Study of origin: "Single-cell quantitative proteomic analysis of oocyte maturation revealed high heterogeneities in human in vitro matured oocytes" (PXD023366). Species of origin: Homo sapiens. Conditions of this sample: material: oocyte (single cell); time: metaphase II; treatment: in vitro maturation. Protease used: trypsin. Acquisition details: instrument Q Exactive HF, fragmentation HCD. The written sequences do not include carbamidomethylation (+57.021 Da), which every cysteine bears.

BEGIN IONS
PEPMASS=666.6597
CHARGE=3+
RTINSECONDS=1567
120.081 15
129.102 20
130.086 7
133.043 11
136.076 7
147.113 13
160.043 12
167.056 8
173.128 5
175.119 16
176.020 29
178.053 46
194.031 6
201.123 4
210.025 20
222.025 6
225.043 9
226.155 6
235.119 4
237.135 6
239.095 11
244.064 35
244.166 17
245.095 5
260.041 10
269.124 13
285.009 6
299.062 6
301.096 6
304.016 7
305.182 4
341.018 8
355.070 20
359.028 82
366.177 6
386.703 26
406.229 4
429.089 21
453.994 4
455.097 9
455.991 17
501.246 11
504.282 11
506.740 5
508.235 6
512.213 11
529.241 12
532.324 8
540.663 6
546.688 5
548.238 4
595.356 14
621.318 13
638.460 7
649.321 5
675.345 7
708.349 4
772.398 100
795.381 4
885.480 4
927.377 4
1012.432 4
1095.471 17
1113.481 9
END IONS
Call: APHAMISSCGTIPGNPYPK [99%]
Modifications: only the fixed ones
Molecular formula: C87H136N24O26S2
Error: +3.7 ppm
Neutral mass: 1996.957 Da
Stretches of unproven order: A1-M5, C9-G10, G14-N15, P16-Y17
Peak annotations: y1 (147.113) | y2 (244.166) | y4 (504.282) | y6 (675.345) | y7 (772.398) | y7 2+ (386.703) | y8 (885.480) | b5 (508.235) | b6 (621.318) | b7 (708.349) | b8 (795.381) | b10 (1012.432) | b11 (1113.481) | y1-H2O (129.102) | y1-NH3 (130.086) | y2-H2O (226.155) | b11-H2O (1095.471) | b11-H2O 2+ (548.238) | int PGN (269.124) | int PGNP (366.177) | int PGNPY (529.241) | imm(C(cam)) (133.043) | imm(Y) (136.076)